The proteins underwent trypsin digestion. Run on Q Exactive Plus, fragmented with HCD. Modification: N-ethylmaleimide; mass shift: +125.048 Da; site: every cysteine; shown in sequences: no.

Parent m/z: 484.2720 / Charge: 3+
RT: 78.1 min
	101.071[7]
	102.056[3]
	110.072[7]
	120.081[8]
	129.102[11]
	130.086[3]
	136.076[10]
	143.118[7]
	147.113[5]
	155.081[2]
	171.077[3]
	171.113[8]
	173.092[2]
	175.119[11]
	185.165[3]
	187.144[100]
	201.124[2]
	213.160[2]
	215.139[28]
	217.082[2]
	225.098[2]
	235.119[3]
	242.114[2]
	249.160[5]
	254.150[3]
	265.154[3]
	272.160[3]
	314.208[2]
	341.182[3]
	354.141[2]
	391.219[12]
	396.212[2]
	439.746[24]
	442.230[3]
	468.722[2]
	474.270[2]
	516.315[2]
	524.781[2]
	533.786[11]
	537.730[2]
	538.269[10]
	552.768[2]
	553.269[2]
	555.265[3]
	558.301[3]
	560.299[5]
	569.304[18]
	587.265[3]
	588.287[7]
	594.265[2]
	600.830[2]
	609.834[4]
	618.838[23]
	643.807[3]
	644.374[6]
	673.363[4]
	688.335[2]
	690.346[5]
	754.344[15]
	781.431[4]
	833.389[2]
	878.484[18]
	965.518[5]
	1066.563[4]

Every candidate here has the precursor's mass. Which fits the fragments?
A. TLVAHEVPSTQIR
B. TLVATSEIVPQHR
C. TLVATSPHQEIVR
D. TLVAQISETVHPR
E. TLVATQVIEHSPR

C; TLVATSPHQEIVR. Matching the b and y ions to the spectrum gives 7 for A, 10 for B, 14 for C, 7 for D and 8 for E.

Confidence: 99%
Interpreted peaks:
187.144: a_2
215.139: b_2
439.746: y_7++
618.838: y_11++
569.304: y_10++
878.484: y_7
391.219: y_6++
533.786: y_9++
175.119: y_1
171.113: internal VA
143.118: internal VA-CO
101.071: immonium Q
110.072: immonium H
644.374: y_5
560.299: y_10-H2O++
965.518: y_8
609.834: y_11-H2O++
1066.563: y_9
781.431: y_6
102.056: immonium E
185.165: internal LV-CO
235.119: internal PH
254.150: internal VAT-H2O
272.160: internal VAT
516.315: y_4
173.092: internal AT
314.208: b_3
213.160: internal LV
524.781: y_9-H2O++
155.081: internal AT-H2O